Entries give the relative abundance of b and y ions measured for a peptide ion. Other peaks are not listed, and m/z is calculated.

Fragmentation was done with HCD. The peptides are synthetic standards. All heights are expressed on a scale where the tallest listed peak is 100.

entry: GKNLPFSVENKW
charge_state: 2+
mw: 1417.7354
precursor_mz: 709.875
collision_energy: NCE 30
mz_values: [186.124, 205.097, 300.167, 333.192, 413.251, 447.235, 503.753, 510.303, 576.278, 607.830, 657.372, 675.346, 681.364, 762.378, 843.472, 909.446, 972.515, 1006.499, 1086.558, 1119.583, 1214.653, 1233.626]
intensity_values: [48, 22, 29, 12, 51, 14, 7, 4, 13, 4, 7, 9, 3, 12, 7, 9, 10, 100, 7, 10, 3, 16]
label: ["b2", "y1", "b3", "y2", "b4", "y3", "y8^2", "b5", "y4", "b11^2", "b6", "y5", "y11^2", "y6", "b8", "y7", "b9", "y8", "b10", "y9", "b11", "y10"]

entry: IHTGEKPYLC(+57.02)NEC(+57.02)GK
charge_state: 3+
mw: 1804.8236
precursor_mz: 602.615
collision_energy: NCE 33
mz_values: [147.113, 204.134, 251.150, 352.198, 364.165, 382.208, 384.144, 440.686, 463.740, 493.208, 570.744, 607.250, 634.792, 666.357, 699.313, 727.824, 767.281, 778.348, 830.366, 846.877, 880.365, 1043.428, 1140.481, 1454.640]
intensity_values: [8, 12, 100, 10, 19, 2, 2, 1, 4, 6, 15, 14, 16, 5, 4, 19, 37, 89, 2, 9, 26, 13, 63, 1]
label: ["y1", "y2", "b2", "b3", "y3", "b7^2", "y6^2", "y7^2", "b8^2", "y4", "y9^2", "y5", "y10^2", "b6", "y11^2", "y12^2", "y6", "y13^2", "b14^2", "y14^2", "y7", "y8", "y9", "y12"]

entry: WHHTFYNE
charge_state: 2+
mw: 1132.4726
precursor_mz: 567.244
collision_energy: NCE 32
mz_values: [148.060, 262.103, 324.146, 355.164, 425.167, 436.696, 461.204, 562.252, 709.320, 872.384, 986.427]
intensity_values: [98, 92, 100, 29, 16, 24, 88, 49, 76, 53, 20]
label: ["y1", "y2", "b2", "b5^2", "y3", "b6^2", "b3", "b4", "b5", "b6", "b7"]

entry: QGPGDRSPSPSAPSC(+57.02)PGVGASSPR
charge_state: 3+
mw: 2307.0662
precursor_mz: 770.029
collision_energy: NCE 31
mz_values: [175.119, 186.087, 272.172, 283.140, 340.162, 359.204, 414.222, 441.707, 446.236, 494.237, 517.273, 533.749, 537.753, 569.268, 574.294, 586.280, 621.798, 661.310, 665.314, 673.363, 698.322, 713.841, 730.384, 827.437, 882.406, 927.450, 979.459, 987.468, 1013.474, 1062.000, 1066.491, 1067.484, 1074.500, 1090.511, 1137.528, 1171.552, 1242.590, 1321.613, 1329.622, 1426.674, 1481.644]
intensity_values: [2, 4, 4, 4, 2, 2, 16, 1, 5, 10, 5, 3, 1, 5, 39, 24, 4, 2, 1, 6, 2, 2, 15, 100, 10, 5, 1, 11, 2, 9, 6, 2, 16, 5, 26, 45, 3, 2, 3, 2, 2]
label: ["y1", "b2", "y2", "b3", "b4", "y3", "y9^2", "b9^2", "y4", "y10^2", "y5", "b11^2", "y11^2", "b12^2", "y6", "y12^2", "y13^2", "b14^2", "y14^2", "y7", "b7", "y15^2", "y8", "y9", "b9", "y19^2", "b10", "y10", "y21^2", "y22^2", "b11", "b23^2", "y11", "y23^2", "b12", "y12", "y13", "b14", "y14", "y15", "b15"]

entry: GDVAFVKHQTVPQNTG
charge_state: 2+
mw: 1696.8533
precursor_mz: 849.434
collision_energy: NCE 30
mz_values: [177.087, 272.124, 291.130, 343.161, 419.188, 490.230, 491.241, 516.241, 589.298, 615.310, 640.343, 704.373, 761.394, 763.410, 811.918, 982.510, 1083.558, 1109.570, 1182.627, 1208.638, 1407.738]
intensity_values: [2, 7, 5, 9, 5, 8, 2, 100, 5, 4, 3, 6, 8, 5, 3, 8, 7, 4, 77, 3, 3]
label: ["y2", "b3", "y3", "b4", "y4", "b5", "y9^2", "y5", "b6", "y6", "b12^2", "b13^2", "b14^2", "y14^2", "b15^2", "b9", "b10", "y10", "b11", "y11", "b13"]

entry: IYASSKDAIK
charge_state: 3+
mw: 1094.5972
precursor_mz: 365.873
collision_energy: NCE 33
mz_values: [147.113, 260.197, 277.155, 287.682, 331.198, 331.234, 348.192, 374.714, 410.232, 446.261, 491.764, 574.356, 661.388, 748.420, 819.457, 836.415]
intensity_values: [97, 20, 10, 2, 11, 35, 4, 42, 32, 53, 6, 29, 48, 100, 48, 3]
label: ["y1", "y2", "b2", "y5^2", "y6^2", "y3", "b3", "y7^2", "y8^2", "y4", "y9^2", "y5", "y6", "y7", "y8", "b8"]